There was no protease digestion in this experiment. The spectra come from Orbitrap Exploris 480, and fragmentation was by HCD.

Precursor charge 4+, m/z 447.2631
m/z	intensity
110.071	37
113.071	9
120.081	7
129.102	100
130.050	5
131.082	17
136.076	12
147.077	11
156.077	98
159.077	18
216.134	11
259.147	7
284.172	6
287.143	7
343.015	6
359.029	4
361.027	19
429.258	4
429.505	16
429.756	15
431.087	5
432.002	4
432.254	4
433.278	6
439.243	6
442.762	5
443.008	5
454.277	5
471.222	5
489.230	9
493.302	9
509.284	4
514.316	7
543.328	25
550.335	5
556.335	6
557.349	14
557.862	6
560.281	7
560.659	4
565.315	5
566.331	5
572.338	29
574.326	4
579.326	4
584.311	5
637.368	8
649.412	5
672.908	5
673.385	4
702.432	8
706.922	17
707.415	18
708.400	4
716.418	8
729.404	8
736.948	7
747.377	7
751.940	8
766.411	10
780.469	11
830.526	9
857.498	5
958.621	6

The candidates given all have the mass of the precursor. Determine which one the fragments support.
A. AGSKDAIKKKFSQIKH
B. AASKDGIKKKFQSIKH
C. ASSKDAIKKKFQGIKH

Answer: C

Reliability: very strong, 99%
Fragment annotation: immonium H 110.071, immonium F 120.081, a2+ 131.082, y1+ 156.077, b2+ 159.077, internal SK 216.134, y2+ 284.172, y7++ 429.258, y15++++ 429.505, y15++++ 13C 429.756, y11+++ 433.278, precursor-H2O++++ 442.762, precursor-NH3++++ 443.008, y4+ 454.277, b5-H2O+ 471.222, b5+ 489.230, y8++ 493.302, y13+++ 514.316, y14+++ 543.328, y9++ 557.349, y5-NH3+ 565.315, y15+++ 572.338, y11++ 649.412, y12++ 706.922, y6+ 729.404, b14++ 751.940, y7+ 857.498